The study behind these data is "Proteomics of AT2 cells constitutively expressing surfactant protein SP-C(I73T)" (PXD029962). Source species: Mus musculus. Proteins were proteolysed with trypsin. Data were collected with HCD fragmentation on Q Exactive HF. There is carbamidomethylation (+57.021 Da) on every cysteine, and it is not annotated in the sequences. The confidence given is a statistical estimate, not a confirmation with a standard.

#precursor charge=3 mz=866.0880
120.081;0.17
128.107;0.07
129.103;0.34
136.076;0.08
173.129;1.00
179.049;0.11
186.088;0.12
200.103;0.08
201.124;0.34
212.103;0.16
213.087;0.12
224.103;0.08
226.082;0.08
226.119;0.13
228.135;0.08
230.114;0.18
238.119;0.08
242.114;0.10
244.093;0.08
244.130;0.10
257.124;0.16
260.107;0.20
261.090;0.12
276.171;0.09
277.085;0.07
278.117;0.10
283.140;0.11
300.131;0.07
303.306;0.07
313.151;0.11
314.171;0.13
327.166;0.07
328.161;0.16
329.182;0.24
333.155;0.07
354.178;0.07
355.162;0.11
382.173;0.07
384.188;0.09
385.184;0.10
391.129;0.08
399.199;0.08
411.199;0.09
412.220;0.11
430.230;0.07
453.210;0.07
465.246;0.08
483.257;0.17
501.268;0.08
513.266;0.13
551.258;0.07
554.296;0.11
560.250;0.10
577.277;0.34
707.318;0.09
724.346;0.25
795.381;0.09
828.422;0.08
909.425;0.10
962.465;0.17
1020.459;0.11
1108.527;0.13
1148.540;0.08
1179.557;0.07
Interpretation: TVQTAAANAASTAATSAAQNAFKGNQM (confidence 90%)
PTMs: none
Chemical formula: C106H174N34O40S
Monoisotopic mass: 2595.2347 Da
Mass error: +2.9 ppm
Matched intensity: 66%
Stretches of unproven order: T1-V2, A6-A9, A10-S16, A18-Q19, K23-N25, Q26-M27
Identified fragments:
120.081;0.17 "imm. F"
128.107;0.07 "?"
129.103;0.34 "?"
136.076;0.08 "?"
173.129;1.00 "a2"
179.049;0.11 "?"
186.088;0.12 "internal AN"
200.103;0.08 "internal AQ"
201.124;0.34 "b2"
212.103;0.16 "internal QT-H2O"
213.087;0.12 "?"
224.103;0.08 "?"
226.082;0.08 "?"
226.119;0.13 "internal TAA-H2O"
228.135;0.08 "internal VQ"
230.114;0.18 "internal QT"
238.119;0.08 "?"
242.114;0.10 "?"
244.093;0.08 "?"
244.130;0.10 "internal TAA"
257.124;0.16 "internal AAN"
260.107;0.20 "y2-H2O"
261.090;0.12 "y2-NH3"
276.171;0.09 "internal FK"
277.085;0.07 "?"
278.117;0.10 "y2"
283.140;0.11 "?"
300.131;0.07 "internal GNQ"
303.306;0.07 "?"
313.151;0.11 "?"
314.171;0.13 "?"
327.166;0.07 "?"
328.161;0.16 "internal AAAN"
329.182;0.24 "b3"
333.155;0.07 "internal NAF"
354.178;0.07 "?"
355.162;0.11 "?"
382.173;0.07 "?"
384.188;0.09 "?"
385.184;0.10 "internal AAQN"
391.129;0.08 "?"
399.199;0.08 "?"
411.199;0.09 "?"
412.220;0.11 "b4-H2O"
430.230;0.07 "b4"
453.210;0.07 "?"
465.246;0.08 "?"
483.257;0.17 "b5-H2O"
501.268;0.08 "b5"
513.266;0.13 "?"
551.258;0.07 "?"
554.296;0.11 "b6-H2O"
560.250;0.10 "y5-NH3"
577.277;0.34 "y5"
707.318;0.09 "y6-NH3"
724.346;0.25 "y6"
795.381;0.09 "y7"
828.422;0.08 "b9"
909.425;0.10 "y8"
962.465;0.17 "?"
1020.459;0.11 "y9-NH3"
1108.527;0.13 "y10"
1148.540;0.08 "?"
1179.557;0.07 "y11"